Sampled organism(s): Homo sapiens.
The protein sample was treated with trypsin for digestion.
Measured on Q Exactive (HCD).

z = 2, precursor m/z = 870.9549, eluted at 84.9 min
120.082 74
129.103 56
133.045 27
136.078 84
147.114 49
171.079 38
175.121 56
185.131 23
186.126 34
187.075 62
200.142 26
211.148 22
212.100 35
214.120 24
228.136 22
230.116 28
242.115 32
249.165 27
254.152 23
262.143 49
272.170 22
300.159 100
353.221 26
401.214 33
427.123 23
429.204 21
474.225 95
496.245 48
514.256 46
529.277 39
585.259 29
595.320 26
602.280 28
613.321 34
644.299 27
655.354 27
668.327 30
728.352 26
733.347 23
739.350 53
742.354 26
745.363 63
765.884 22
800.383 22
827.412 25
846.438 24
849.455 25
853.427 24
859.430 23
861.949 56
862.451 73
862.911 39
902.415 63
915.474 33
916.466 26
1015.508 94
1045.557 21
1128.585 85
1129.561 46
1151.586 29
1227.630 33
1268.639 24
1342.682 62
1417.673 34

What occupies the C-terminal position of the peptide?
Residue: lysine (K).

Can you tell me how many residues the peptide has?
Residues: 15.

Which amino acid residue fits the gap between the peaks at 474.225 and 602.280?
The residue matching the gap of 128.055 is glutamine (Q), residue mass 128.059.

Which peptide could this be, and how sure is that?
EGLVDVILYHQPDDK (prob. 99%)

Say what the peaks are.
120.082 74 n/a
129.103 56 y1-H2O
133.045 27 n/a
136.078 84 imm Y
147.114 49 y1
171.079 38 n/a
175.121 56 n/a
185.131 23 n/a
186.126 34 n/a
187.075 62 b2
200.142 26 n/a
211.148 22 n/a
212.100 35 n/a
214.120 24 n/a
228.136 22 n/a
230.116 28 n/a
242.115 32 n/a
249.165 27 n/a
254.152 23 n/a
262.143 49 y2
272.170 22 n/a
300.159 100 b3
353.221 26 n/a
401.214 33 n/a
427.123 23 n/a
429.204 21 n/a
474.225 95 y4
496.245 48 b5-H2O
514.256 46 b5
529.277 39 n/a
585.259 29 y5-NH3
595.320 26 b6-H2O
602.280 28 y5
613.321 34 b6
644.299 27 n/a
655.354 27 n/a
668.327 30 n/a
728.352 26 n/a
733.347 23 n/a
739.350 53 y6
742.354 26 n/a
745.363 63 n/a
765.884 22 n/a
800.383 22 n/a
827.412 25 n/a
846.438 24 n/a
849.455 25 n/a
853.427 24 n/a
859.430 23 n/a
861.949 56 precursor-H2O++
862.451 73 precursor-NH3++
862.911 39 n/a
902.415 63 y7
915.474 33 n/a
916.466 26 n/a
1015.508 94 y8
1045.557 21 n/a
1128.585 85 y9
1129.561 46 n/a
1151.586 29 n/a
1227.630 33 y10
1268.639 24 n/a
1342.682 62 y11
1417.673 34 n/a

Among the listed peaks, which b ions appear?
b2, b3, b5 and b6.

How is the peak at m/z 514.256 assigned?
m/z 514.256 = b5; the first 5 residues (EGLVD), charge 1+.

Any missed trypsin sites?
None present.

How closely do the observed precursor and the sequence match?
From the calculated m/z, 870.9438, an error of +12.8 ppm follows.